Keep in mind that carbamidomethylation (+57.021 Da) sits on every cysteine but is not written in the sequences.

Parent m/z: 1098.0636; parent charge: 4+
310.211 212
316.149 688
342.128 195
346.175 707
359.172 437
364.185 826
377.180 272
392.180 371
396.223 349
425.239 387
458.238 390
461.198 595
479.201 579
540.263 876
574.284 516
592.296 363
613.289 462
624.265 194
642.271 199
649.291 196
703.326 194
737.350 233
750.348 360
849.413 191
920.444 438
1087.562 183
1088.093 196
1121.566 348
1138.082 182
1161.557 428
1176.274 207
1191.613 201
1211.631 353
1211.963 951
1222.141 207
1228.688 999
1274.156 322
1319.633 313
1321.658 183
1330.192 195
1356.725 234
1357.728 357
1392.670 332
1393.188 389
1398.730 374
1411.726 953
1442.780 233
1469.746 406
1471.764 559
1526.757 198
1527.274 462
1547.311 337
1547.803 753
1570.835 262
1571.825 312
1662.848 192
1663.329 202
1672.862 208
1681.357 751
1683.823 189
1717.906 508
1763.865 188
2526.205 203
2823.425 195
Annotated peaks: internal-PLV 310.21, internal-SID 316.15, internal-PED 342.13, b3-H2O 346.18, b3 364.19, internal-IDY 392.18, internal-PLVD 425.24, internal-PLVDD 540.26, b5-H2O 574.28, b5 592.30, y5 613.29, b6-H2O 737.35, y6 750.35, y7 849.41, y8 920.44, y20++ 1087.56, y21++ 1138.08, y11 1191.61, y34+++ 1211.63, y34+++ iso1 1211.96, y25++ 1330.19, y26++ 1398.73, y29++ 1547.31, y29++ iso1 1547.80, y15-H2O 1571.83, y16-H2O 1672.86
Proposed peptides:
1. LYSIDYPLVDDPSIHLTVATTRPETLLGDTAVAVHPEDPR isolated at M+2 (fairly confident, 90%)
Molecular formula: C196H308N50O64; Intensity explained: 45%; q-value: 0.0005; Measured neutral mass: 4388.225 Da (M+2 peak)

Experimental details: The biological material was derived from Nitrospira moscoviensis. Sample details: run type: fraction series; strain: M-1; genome: NZ_CP011801.1; material: cells; medium: NOB mineral salts medium with nitrite; setting: membrane bioreactor, steady state; extract: soluble protein fraction, high pH reversed-phase fractionated; fraction: high pH fraction 6. The protein sample was treated with trypsin for digestion. Tandem mass spectra were obtained on Q Exactive.